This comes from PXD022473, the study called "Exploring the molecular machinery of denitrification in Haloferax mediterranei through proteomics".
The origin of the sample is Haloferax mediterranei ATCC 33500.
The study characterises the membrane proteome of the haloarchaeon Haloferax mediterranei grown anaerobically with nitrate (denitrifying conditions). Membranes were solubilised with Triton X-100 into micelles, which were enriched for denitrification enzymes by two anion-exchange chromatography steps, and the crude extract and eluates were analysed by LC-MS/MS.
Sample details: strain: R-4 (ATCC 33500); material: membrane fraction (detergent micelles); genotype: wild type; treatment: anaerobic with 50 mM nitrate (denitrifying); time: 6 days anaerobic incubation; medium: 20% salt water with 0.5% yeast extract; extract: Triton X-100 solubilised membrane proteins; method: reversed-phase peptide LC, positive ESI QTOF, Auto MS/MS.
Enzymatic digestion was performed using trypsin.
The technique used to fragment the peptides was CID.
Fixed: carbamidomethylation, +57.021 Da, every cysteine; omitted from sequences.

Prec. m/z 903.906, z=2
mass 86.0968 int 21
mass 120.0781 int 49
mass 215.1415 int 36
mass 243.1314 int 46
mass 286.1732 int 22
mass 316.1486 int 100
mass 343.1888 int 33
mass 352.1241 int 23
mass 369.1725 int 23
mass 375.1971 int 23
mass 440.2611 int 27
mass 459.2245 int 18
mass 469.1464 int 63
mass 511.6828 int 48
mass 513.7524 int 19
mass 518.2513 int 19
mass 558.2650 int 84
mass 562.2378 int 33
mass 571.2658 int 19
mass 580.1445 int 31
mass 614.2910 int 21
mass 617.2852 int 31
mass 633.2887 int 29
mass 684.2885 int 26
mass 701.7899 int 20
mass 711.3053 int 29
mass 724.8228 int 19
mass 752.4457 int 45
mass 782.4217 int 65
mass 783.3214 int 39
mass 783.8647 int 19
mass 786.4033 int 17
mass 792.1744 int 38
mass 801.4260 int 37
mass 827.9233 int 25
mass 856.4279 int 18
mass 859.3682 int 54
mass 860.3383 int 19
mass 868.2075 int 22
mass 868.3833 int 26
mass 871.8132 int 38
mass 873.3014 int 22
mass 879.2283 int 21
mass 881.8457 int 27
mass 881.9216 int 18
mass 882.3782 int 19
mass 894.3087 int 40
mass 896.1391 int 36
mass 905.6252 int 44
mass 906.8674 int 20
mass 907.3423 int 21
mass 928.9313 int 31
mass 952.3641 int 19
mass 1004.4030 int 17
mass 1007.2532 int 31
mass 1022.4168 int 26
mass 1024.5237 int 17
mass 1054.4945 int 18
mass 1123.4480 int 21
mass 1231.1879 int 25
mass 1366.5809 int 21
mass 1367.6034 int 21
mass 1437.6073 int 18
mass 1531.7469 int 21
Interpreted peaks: 316.1486 = y(3), 1022.4168 = y(11), 1123.4480 = y(12), 243.1314 = b(2), 571.2658 = b(5), 856.4279 = b(8), 1004.4030 = y(11)-H2O, 215.1415 = a(2), 343.1888 = a(3), 86.0968 = immonium L/I
Sequence: IEQAELTAGAEAAPTPEA plus a calcium ion in place of two protons (+37.947 Da), site not determined - low